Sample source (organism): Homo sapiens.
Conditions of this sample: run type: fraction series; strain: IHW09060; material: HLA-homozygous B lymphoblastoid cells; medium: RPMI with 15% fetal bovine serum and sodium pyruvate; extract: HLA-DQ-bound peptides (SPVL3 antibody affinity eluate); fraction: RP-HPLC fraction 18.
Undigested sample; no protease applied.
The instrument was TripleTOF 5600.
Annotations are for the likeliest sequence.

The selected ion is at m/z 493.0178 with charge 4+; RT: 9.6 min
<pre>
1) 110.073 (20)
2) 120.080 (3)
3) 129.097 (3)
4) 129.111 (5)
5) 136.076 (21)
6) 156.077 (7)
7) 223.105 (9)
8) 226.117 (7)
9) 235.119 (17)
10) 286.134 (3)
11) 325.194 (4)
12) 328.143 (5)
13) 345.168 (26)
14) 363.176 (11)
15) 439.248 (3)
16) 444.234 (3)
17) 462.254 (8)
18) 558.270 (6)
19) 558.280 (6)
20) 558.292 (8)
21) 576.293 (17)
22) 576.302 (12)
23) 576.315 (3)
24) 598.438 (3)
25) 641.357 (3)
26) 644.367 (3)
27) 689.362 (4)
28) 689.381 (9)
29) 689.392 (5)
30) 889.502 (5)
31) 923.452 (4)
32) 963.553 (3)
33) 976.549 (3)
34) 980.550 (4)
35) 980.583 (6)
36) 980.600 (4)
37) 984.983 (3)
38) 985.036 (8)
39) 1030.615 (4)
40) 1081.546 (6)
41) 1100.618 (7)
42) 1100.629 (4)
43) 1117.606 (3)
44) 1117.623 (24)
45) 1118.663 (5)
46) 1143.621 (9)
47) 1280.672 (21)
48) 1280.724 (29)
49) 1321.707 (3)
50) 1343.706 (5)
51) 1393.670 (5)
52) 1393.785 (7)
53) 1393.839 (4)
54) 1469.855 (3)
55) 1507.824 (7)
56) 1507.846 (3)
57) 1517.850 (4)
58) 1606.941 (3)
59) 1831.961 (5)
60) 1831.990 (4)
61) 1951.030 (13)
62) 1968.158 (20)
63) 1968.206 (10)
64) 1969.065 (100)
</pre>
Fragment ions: {"156.08": "y1 +H", "1030.62": "y8", "1117.62": "y9 +S", "1280.67": "y10 +Y", "1393.79": "y11 +I", "1507.82": "y12 +N", "1606.94": "y13 +V", "1831.99": "y15 +PQ", "235.12": "b2 +HP", "363.18": "b3 +Q", "462.25": "b4 +V", "576.29": "b5 +N", "689.38": "b6 +I", "1100.62": "y9-17", "345.17": "b3-18", "444.23": "b4-18", "223.11": "b4-17^2", "558.28": "b5-18", "985.04": "precursor^2", "1969.07": "precursor", "325.19": "PQV internal", "110.07": "imm H", "129.11": "imm R", "136.08": "imm Y"}
Interpretation: HPQVNIYSVTRKRYAH
Match confidence: firm, 99%
Modified residues: none; Theoretical neutral mass: 1968.0442 Da; Precursor mass error: -1.1 ppm; Bonds covered: 9 of 15; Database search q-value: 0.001